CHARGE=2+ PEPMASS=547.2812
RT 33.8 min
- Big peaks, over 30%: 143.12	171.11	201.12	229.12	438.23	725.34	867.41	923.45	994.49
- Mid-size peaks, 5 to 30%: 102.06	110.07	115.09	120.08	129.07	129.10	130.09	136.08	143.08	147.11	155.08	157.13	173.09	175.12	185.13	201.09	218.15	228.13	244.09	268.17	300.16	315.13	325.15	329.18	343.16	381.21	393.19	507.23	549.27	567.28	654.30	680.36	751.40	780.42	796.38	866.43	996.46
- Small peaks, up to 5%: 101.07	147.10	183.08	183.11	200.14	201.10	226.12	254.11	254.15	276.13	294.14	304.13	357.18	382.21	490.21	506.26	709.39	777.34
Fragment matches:
ion	m/z
y1 +K	147.11
y2 +A	218.15
y3 +Y	381.21
y4 +G	438.23
y5 +E	567.28
y6 +L	680.36
y7 +A	751.40
y8 +D	866.43
y9 +G	923.45
y10 +A	994.49
b2 +VA	171.11
b3 +G	228.13
b4 +D	343.16
y1-H2O	129.10
y1-NH3	130.09
y2-NH3	201.12
y5-H2O	549.27
b4-H2O	325.15
a2	143.12
a3	200.14
internal AG-CO	101.07
internal AG	129.07
internal AL-CO	157.13
internal AL	185.13
internal AGD	244.09
internal DAL	300.16
internal AGDA	315.13
internal GDAL	357.18
E immonium	102.06
Y immonium	136.08
Candidate peptides:
#1 VAGDALEGYAK: 0.99
PTMs: none | Elemental formula: C48H76N12O17 | Precursor error: +2.5 ppm | Measured neutral mass: 1092.548 Da | Order not shown by the fragments: none

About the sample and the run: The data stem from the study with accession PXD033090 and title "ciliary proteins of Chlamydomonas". Organism: Chlamydomonas reinhardtii. Proteolytic enzyme: trypsin. The fragmentation method was HCD, and the measurements were made on Q Exactive HF.